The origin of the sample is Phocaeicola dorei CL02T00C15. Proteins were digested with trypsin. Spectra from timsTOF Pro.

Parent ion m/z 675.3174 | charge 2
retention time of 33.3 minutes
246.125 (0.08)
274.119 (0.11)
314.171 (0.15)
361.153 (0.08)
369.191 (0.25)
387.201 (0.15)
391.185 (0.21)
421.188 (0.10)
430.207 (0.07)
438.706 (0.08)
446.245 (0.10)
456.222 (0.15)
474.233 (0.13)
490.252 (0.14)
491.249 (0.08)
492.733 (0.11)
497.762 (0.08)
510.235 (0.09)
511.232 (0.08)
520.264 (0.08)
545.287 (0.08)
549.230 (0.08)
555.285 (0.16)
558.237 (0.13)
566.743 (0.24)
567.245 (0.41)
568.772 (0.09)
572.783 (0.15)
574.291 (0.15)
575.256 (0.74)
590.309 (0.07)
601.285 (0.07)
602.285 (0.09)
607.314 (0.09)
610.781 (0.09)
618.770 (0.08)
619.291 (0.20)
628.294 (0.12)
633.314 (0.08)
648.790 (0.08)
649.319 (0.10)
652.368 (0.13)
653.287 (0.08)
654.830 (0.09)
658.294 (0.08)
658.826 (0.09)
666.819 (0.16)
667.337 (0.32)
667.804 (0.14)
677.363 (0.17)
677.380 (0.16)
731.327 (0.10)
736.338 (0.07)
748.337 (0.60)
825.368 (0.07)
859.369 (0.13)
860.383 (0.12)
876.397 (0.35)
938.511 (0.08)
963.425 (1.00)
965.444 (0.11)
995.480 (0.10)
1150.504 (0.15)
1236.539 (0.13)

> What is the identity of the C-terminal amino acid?
K = lysine.

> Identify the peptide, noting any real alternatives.
LSWSQEEVDEK
Assignment confidence: 99%

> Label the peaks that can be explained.
246.125 [int SW-CO], 274.119 [int SW], 361.153 [int SWS], 369.191 [b3-H2O], 387.201 [b3], 391.185 [y3], 438.706 [y7^2], 456.222 [b4-H2O], 474.233 [b4], 490.252 [y4], 566.743 [y9-NH3^2], 575.256 [y9^2], 601.285 [y5-H2O], 602.285 [b5], 618.770 [y10^2], 619.291 [y5], 731.327 [b6], 748.337 [y6], 859.369 [y7-NH3], 860.383 [b7], 876.397 [y7], 963.425 [y8], 1236.539 [y10]

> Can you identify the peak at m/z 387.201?
Assignment for m/z 387.201: b3, i.e. the first 3 residues (LSW), charge 1+.

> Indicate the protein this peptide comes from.
Glutamate dehydrogenase (E1I98_18910, A0A4R4GEW2), residues 387 to 397 (not unique: other genes encoding it, 2).

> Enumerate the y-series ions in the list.
y3, y4, y5, y6, y7, y8, y9 and y10.